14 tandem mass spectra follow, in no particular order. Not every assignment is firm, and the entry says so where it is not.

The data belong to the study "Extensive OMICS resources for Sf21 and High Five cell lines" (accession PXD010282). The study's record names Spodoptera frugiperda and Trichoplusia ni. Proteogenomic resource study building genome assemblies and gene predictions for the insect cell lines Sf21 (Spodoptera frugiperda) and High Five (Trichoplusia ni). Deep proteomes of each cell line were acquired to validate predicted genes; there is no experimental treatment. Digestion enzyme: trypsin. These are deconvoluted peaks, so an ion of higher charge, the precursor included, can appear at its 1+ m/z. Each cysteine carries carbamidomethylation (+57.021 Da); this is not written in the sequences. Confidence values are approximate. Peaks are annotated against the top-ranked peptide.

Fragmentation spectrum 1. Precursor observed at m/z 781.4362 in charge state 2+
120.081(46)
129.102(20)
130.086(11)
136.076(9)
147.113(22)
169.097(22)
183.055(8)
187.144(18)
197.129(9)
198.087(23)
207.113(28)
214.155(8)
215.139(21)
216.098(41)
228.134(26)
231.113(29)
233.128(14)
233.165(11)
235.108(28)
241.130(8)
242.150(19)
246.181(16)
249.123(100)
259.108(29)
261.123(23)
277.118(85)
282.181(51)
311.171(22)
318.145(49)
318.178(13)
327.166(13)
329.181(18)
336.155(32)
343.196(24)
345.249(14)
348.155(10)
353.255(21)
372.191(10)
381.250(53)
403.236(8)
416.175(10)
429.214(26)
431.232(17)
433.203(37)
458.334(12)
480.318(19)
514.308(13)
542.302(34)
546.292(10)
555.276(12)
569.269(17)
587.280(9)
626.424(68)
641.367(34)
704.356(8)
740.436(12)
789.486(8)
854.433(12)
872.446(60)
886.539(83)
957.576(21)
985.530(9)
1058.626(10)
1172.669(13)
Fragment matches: 147.113 y1 +K, 246.181 y2 +V, 345.249 y3 +V, 458.334 y4 +L, 626.424 y6 +PA, 886.539 y8 +P[Oxidation]F, 957.576 y9 +A, 1058.626 y10 +T, 1172.669 y11 +N, 277.118 b2 +EF, 129.102 y1-18, 130.086 y1-17, 259.108 b2-18, 372.191 b3-18, 587.280 b5-18, 249.123 a2, 282.181 internal PAL, 311.171 internal INT-18, 329.181 internal INT, 381.250 internal PALV, 429.214 internal AP[Oxidation]FP, 480.318 internal PALVV, 641.367 internal P[Oxidation]FPALV, 120.081 F immonium
Top hit: EFINTAP[Oxidation]FPALVVK
Match confidence: 55%
Next best: none

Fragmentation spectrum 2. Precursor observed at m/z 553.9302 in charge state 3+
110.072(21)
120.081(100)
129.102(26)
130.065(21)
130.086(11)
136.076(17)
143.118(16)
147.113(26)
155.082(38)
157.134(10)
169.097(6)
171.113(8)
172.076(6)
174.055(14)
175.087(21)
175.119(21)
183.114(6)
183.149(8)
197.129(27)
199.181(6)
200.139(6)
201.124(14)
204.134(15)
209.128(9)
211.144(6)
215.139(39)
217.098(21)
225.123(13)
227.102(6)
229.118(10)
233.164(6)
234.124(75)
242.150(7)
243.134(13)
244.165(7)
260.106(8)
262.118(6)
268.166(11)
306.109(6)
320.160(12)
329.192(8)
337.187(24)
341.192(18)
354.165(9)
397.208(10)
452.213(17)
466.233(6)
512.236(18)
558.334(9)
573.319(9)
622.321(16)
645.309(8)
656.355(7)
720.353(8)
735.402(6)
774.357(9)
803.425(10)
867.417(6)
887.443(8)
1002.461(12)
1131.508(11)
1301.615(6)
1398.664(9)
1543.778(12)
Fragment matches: 147.113 y1 +K, 204.134 y2 +G, 341.192 y3 +H, 645.309 y5 +NW[Trp->Kynurenin], 774.357 y6 +E, 887.443 y7 +L, 1002.461 y8 +D, 1131.508 y9 +E, 1301.615 y11 +GI, 1398.664 y12 +P, 262.118 b2 +NF, 129.102 y1-18, 130.086 y1-17, 234.124 a2, 268.166 internal PGI, 397.208 internal PGIE, 512.236 internal PGIED, 110.072 H immonium, 120.081 F immonium
Top hit: NFPGIEDLENW[Trp->Kynurenin]HGK
Match confidence: 90%
Next best: none

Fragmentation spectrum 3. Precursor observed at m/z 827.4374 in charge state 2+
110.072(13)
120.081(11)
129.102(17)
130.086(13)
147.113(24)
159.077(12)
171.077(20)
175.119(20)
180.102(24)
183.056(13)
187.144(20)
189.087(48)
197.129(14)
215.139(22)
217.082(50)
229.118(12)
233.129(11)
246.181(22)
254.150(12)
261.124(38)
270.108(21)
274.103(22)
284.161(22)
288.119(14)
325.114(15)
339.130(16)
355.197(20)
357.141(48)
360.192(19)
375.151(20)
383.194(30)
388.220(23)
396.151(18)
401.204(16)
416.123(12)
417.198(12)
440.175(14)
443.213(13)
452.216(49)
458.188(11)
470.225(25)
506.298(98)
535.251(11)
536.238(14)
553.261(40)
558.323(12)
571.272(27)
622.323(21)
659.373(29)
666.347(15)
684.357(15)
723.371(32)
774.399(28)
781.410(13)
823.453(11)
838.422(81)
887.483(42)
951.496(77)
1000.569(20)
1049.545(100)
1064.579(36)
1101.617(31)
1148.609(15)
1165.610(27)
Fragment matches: 147.113 y1 +K, 246.181 y2 +V, 506.298 y4 +PY, 781.410 y7 +SST, 838.422 y8 +G, 189.087 b2 +ST, 417.198 b4 +ID, 129.102 y1-18, 130.086 y1-17, 1148.609 y11-17, 171.077 b2-18, 284.161 b3-18, 470.225 b5-18, 571.272 b6-18, 684.357 b7-18, 270.108 internal DAT-18, 288.119 internal DAT, 360.192 internal PYV, 401.204 internal TIDA
Top hit: STIDATLLGSSTPYVK picked at isotope +1
Match confidence: 90%
Next best: none

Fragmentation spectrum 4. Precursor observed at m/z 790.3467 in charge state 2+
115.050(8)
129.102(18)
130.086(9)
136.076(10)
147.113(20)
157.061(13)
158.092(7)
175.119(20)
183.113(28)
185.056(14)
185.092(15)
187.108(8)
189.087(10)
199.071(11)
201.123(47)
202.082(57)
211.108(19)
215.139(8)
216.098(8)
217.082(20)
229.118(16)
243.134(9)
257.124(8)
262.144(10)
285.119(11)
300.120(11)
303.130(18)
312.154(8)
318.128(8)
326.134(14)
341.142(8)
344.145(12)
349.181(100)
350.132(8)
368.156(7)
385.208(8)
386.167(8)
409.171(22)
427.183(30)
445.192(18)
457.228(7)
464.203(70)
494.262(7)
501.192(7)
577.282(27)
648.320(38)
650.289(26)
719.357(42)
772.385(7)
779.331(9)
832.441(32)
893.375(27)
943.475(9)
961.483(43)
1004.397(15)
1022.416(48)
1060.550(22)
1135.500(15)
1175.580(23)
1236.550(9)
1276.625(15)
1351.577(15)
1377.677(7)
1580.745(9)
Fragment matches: 175.119 y1 +R, 349.181 y3 +SS, 650.289 y5 +WN[Deamidated], 779.331 y6 +E, 893.375 y7 +N, 1022.416 y8 +E, 1135.500 y9 +I, 1236.550 y10 +T, 1351.577 y11 +D, 229.118 b2 +EV, 344.145 b3 +D, 445.192 b4 +T, 158.092 y1-17, 1004.397 y8-18, 211.108 b2-18, 326.134 b3-18, 427.183 b4-18, 201.123 a2, 189.087 internal DT-28, 199.071 internal DT-18, 215.139 internal TI, 217.082 internal DT, 243.134 internal IE
Top hit: EVDTIENEWN[Deamidated]SSR
Match confidence: 99%
Next best: none

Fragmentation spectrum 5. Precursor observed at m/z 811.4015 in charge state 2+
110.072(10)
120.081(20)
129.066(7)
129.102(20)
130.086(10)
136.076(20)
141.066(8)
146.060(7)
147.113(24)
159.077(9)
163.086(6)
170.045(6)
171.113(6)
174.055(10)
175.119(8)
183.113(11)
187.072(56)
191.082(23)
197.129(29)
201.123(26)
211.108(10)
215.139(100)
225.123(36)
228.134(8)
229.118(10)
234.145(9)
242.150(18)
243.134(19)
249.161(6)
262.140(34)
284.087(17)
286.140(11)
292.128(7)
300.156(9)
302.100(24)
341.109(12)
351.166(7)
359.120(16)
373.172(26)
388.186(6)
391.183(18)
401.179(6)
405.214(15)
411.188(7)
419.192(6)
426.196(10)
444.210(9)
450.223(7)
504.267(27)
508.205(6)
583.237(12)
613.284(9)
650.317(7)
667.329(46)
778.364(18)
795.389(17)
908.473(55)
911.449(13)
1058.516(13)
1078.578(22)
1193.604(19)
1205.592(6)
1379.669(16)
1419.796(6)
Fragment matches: 147.113 y1 +K, 262.140 y2 +N[Deamidated], 391.183 y3 +E, 504.267 y4 +L, 667.329 y5 +Y, 795.389 y6 +Q, 908.473 y7 +L, 1078.578 y9 +GI, 1193.604 y10 +D, 1379.669 y12 +GE, 243.134 b2 +EL, 300.156 b3 +G, 129.102 y1-18, 130.086 y1-17, 373.172 y3-18, 778.364 y6-17, 225.123 b2-18, 411.188 b4-18, 583.237 b6-18, 215.139 a2, 159.077 internal GE-28, 171.113 internal LG, 187.072 internal GE, 242.150 internal LQ, 284.087 internal GED-18, 286.140 internal DGI, 292.128 internal QY, 302.100 internal GED, 359.120 internal GEDG, 405.214 internal LQY, 136.076 Y immonium
Top hit: ELGEDGILQYLEN[Deamidated]K
Match confidence: 99%
Next best: none

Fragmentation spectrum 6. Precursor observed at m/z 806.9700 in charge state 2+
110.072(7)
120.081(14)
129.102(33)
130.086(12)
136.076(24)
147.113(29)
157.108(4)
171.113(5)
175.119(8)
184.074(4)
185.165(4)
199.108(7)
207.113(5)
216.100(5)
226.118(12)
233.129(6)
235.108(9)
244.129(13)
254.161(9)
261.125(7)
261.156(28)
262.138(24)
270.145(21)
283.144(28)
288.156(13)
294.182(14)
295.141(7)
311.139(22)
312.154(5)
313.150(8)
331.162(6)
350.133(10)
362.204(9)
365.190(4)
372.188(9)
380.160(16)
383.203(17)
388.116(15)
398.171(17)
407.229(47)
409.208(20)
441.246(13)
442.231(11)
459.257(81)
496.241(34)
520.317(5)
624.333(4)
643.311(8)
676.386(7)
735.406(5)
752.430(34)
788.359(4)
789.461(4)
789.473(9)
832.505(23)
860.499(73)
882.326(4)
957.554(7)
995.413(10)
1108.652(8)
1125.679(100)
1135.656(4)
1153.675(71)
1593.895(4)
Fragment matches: 147.113 y1 +K, 261.156 y2 +N, 362.204 y3 +T, 459.257 y4 +P, 752.430 y7 +PPV, 254.161 b2 +RP, 383.203 b3 +E, 789.461 b7, 860.499 b8 +A, 957.554 b9 +P, 1153.675 b11 +PV, 129.102 y1-18, 130.086 y1-17, 244.129 y2-17, 441.246 y4-18, 442.231 y4-17, 735.406 y7-17, 365.190 b3-18, 1135.656 b11-18, 832.505 a8, 1125.679 a11, 294.182 internal PPV, 295.141 internal PTN-18, 313.150 internal PTN
Top hit: RPEPPVLAPPVPTNK picked at isotope +1
Match confidence: 99%
Next best: none
From protein: OCIA domain-containing protein 1 isoform X1 (LOC118268843, A0A9R0D469)
Position in protein: 241-255
Taxon: Spodoptera frugiperda

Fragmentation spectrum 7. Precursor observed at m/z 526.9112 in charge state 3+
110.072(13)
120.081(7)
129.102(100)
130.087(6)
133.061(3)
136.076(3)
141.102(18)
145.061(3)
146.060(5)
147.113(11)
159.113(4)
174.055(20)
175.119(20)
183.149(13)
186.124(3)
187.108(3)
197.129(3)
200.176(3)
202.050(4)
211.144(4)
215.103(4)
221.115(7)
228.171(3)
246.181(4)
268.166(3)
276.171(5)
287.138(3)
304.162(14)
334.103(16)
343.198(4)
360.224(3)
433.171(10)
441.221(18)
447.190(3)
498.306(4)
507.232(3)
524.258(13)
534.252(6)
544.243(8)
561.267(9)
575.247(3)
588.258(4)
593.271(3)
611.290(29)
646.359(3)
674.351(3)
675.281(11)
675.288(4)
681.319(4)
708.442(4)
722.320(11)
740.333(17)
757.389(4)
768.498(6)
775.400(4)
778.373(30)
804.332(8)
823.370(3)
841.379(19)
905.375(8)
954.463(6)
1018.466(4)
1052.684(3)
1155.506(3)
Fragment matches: 175.119 y1 +R, 304.162 y2 +E, 441.221 y3 +H, 221.115 y3^2, 588.258 y4 +M[Oxidation], 675.288 y5 +S, 804.332 y6 +E, 905.375 y7 +T, 1018.466 y8 +L, 228.171 b2 +KV, 343.198 b3 +D, 561.267 b4 +W[Dioxidation], 674.351 b5 +L, 775.400 b6 +T, 287.138 y2-17, 524.258 y4-64, 611.290 y5-64, 740.333 y6-64, 841.379 y7-64, 954.463 y8-64, 211.144 b2-17, 544.243 b4-17, 757.389 b6-18, 200.176 a2, 646.359 a5, 433.171 internal VDW[Dioxidation], 447.190 internal DW[Dioxidation]L, 110.072 H immonium
Top hit: KVDW[Dioxidation]LTESM[Oxidation]HER
Match confidence: 90%
Next best: none
From protein: Eukaryotic initiation factor 4A (LOC118273207, A0A2H1WDX4)
Position in protein: 299-310
Taxon: Spodoptera frugiperda

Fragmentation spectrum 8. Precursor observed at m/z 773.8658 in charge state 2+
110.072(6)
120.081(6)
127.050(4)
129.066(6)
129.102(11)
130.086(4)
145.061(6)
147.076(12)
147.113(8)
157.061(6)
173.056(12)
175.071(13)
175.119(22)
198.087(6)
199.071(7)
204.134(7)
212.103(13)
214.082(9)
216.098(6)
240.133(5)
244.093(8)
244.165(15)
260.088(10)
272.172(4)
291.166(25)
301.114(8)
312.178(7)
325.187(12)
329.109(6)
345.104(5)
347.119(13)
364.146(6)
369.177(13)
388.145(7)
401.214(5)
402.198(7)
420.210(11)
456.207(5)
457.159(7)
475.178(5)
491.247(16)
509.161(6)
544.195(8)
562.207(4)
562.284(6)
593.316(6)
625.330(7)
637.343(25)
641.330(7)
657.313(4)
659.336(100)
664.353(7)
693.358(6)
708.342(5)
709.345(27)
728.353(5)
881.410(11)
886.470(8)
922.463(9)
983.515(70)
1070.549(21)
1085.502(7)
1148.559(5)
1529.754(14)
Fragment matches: 147.113 y1 +K, 204.134 y2 +G, 291.166 y3 +S, 420.210 y4 +E, 491.247 y5 +A, 562.284 y6 +A, 659.336 y7 +P, 886.470 y9 +NL, 983.515 y10 +P, 1070.549 y11 +S, 657.313 y13^2 +DQ, 175.071 b2 +SS, 347.119 b4 +GD, 475.178 b5 +Q, 562.207 b6 +S, 129.102 y1-18, 130.086 y1-17, 402.198 y4-18, 641.330 y7-18, 157.061 b2-18, 214.082 b3-18, 329.109 b4-18, 544.195 b6-18, 147.076 a2, 127.050 internal SG-18, 145.061 internal SG, 173.056 internal GD, 198.087 internal QS-18, 212.103 internal PN, 216.098 internal QS, 240.133 internal PAA, 244.093 internal DQ, 260.088 internal SGD, 301.114 internal GDQ, 325.187 internal PNL, 369.177 internal PAAE, 388.145 internal SGDQ, 456.207 internal PAAES
Top hit: SSGDQSPNLPAAESGK picked at isotope +2
Match confidence: 99%
Next best: none

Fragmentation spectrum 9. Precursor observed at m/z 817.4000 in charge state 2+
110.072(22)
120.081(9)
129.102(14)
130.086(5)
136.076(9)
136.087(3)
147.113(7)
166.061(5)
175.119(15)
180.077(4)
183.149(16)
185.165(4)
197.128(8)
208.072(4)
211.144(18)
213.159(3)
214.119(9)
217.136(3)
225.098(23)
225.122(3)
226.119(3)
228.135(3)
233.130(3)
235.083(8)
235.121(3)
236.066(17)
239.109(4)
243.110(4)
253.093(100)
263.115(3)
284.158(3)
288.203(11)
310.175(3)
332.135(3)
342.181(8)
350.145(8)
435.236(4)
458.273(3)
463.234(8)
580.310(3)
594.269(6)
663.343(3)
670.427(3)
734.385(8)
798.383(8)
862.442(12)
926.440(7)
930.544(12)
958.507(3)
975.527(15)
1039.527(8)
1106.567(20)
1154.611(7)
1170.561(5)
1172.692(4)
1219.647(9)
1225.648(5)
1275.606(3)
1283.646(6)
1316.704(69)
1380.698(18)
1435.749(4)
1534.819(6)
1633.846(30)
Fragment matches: 175.119 y1 +R, 288.203 y2 +L, 580.310 y4 +YE, 798.383 y6 +AM[Oxidation], 926.440 y7 +Q, 1039.527 y8 +L, 1170.561 y9 +M, 1283.646 y10 +L, 1380.698 y11 +P, 253.093 b2 +DH, 350.145 b3 +P, 463.234 b4 +L, 594.269 b5 +M, 663.343 y5-64, 734.385 y6-64, 862.442 y7-64, 975.527 y8-64, 1106.567 y9-64, 1219.647 y10-64, 1316.704 y11-64, 235.083 b2-18, 332.135 b3-18, 225.098 a2, 435.236 a4, 183.149 internal PL-28, 211.144 internal PL, 235.121 internal HP, 110.072 H immonium, 136.076 Y immonium
Top hit: DHPLMLQAM[Oxidation]YELR picked at isotope +1
Match confidence: 99%
Next best: none

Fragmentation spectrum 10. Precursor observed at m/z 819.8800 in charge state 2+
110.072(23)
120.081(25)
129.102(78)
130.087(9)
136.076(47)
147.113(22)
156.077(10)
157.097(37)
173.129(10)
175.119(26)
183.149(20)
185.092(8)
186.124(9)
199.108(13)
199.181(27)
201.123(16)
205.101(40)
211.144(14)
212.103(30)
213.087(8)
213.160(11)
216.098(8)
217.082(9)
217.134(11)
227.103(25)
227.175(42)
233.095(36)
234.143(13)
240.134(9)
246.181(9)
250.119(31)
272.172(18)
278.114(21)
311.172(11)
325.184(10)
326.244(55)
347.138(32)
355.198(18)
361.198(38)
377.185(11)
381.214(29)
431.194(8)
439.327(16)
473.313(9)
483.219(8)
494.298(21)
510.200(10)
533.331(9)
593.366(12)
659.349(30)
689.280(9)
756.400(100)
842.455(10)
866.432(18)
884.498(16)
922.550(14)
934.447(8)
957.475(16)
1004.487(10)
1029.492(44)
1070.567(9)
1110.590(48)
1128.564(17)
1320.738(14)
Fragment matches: 147.113 y1 +K, 246.181 y2 +V, 533.331 y5 +STV, 866.432 y8 +SMD, 1029.492 y9 +Y, 1128.564 y10 +V, 233.095 b2 +TM, 347.138 b3 +N, 510.200 b4 +Y, 129.102 y1-18, 130.087 y1-17, 205.101 a2, 377.185 internal NYV, 136.076 Y immonium
Top hit: TMNYVYSMDSTVVK picked at isotope +1
Match confidence: 99%
Next best: none
From protein: Nucleolar protein 10 isoform X10 (LOC118273387, A0A9R0DMC6)
Position in protein: 283-296
Taxon: Spodoptera frugiperda

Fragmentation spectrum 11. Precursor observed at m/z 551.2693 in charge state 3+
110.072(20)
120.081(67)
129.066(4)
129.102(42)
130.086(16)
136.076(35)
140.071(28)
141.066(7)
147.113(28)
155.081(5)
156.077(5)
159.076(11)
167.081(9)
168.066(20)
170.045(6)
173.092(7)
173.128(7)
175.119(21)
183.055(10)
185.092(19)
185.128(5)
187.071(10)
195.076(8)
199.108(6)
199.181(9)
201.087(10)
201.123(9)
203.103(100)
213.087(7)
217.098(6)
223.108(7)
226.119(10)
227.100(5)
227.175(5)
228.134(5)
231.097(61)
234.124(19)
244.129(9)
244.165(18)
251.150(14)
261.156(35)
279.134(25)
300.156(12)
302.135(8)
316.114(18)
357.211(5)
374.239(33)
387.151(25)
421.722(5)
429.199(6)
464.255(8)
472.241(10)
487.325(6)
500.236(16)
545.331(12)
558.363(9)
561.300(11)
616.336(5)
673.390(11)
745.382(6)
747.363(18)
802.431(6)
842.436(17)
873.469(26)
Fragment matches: 175.119 y1 +R, 561.300 y5, 747.363 y7 +GE, 357.211 b3 +KLD, 472.241 b4 +N[Deamidated], 244.129 y4-17^2, 120.081 F immonium
Top hit: KLDN[Deamidated]ANTFGEGESLR
Match confidence: 55%
Next best: LLENRESTWNM[Oxidation]NK picked at isotope +1 (prob. 10%); KLDNAN[Deamidated]TFGEGESLR (prob. 5%)

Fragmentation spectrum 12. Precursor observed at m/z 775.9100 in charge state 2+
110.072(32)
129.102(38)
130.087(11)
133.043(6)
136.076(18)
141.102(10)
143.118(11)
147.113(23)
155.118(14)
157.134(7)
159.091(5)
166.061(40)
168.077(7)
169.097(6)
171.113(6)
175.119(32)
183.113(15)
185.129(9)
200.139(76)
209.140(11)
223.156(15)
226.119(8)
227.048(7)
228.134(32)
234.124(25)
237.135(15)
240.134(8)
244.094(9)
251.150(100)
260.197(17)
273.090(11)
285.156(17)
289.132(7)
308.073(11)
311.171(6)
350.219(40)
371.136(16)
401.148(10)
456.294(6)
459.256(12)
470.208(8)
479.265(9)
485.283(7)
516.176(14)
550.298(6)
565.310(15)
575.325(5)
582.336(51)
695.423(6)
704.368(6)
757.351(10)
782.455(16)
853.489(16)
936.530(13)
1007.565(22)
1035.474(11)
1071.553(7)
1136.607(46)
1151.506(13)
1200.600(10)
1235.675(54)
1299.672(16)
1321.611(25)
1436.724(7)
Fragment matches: 175.119 y1 +R, 485.283 y4 +PNV, 582.336 y5 +P, 695.423 y6 +L, 782.455 y7 +S, 853.489 y8 +A, 1071.553 y10 +AM[Oxidation], 1200.600 y11 +E, 1299.672 y12 +V, 1436.724 y13 +H, 251.150 b2 +IH, 350.219 b3 +V, 479.265 b4 +E, 550.298 b5 +A, 565.310 y5-17, 936.530 y9-64, 1007.565 y10-64, 1136.607 y11-64, 1235.675 y12-64, 704.368 b7-64, 223.156 a2, 311.171 internal PNV, 110.072 H immonium
Top hit: IHVEAM[Oxidation]ASLPPNVR picked at isotope +1
Match confidence: 99%
Next best: none
From protein: Nucleosome assembly protein 1-like 1 isoform X1 (LOC118270957, A0A9R0D6Y5)
Position in protein: 77-90
Taxon: Spodoptera frugiperda

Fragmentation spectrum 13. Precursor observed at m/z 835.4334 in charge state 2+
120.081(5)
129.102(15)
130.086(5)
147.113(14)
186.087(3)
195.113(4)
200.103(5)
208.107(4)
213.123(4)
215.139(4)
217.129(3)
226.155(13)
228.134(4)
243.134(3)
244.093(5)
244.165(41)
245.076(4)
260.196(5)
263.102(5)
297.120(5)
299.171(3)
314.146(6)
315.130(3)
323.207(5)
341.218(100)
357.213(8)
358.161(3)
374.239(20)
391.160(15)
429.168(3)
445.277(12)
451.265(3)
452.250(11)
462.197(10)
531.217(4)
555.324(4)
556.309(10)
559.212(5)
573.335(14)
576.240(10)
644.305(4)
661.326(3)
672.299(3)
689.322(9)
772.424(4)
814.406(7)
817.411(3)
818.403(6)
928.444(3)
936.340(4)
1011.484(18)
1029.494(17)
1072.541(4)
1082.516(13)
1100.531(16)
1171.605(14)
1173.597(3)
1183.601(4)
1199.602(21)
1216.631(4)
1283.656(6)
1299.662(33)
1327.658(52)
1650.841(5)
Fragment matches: 147.113 y1 +K, 244.165 y2 +P, 341.218 y3 +P, 814.406 b7, 928.444 b8 +N, 1029.494 b9 +T, 1100.531 b10 +A, 1199.602 b11 +V, 1327.658 b12 +Q, 129.102 y1-18, 130.086 y1-17, 226.155 y2-18, 323.207 y3-18, 451.265 y4-18, 452.250 y4-17, 1011.484 b9-18, 1082.516 b10-18, 1072.541 a10, 1171.605 a11, 1299.662 a12, 195.113 internal PP, 215.139 internal LT, 228.134 internal VQ, 243.134 internal EL, 244.093 internal EN, 299.171 internal AVQ
Top hit: RQELTGENTAVQPPK picked at isotope +2
Match confidence: 90%
Next best: none

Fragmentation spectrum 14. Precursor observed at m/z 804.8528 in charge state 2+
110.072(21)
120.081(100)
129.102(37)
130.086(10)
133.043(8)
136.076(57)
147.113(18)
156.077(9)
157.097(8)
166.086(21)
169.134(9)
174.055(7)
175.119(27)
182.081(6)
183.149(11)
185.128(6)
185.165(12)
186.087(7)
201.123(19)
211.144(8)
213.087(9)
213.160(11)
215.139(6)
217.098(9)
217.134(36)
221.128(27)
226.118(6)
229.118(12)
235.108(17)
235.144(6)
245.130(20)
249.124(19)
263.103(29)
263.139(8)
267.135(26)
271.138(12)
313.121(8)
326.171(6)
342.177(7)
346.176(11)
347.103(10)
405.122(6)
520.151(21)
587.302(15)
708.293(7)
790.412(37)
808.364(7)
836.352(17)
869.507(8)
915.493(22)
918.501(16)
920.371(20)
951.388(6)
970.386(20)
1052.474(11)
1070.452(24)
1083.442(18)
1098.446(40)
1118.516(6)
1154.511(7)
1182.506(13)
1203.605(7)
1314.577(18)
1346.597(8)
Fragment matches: 166.086 y1 +F, 267.135 y2 +T, 1346.597 y11, 263.103 b2 +FD, 970.386 b8, 1098.446 b9 +Q, 249.124 y2-18, 1154.511 y9-18, 235.108 a2, 1070.452 a9, 346.176 internal PFT, 120.081 F immonium
Top hit: FDSSFDRDQPFTF
Match confidence: 70%
Next best: none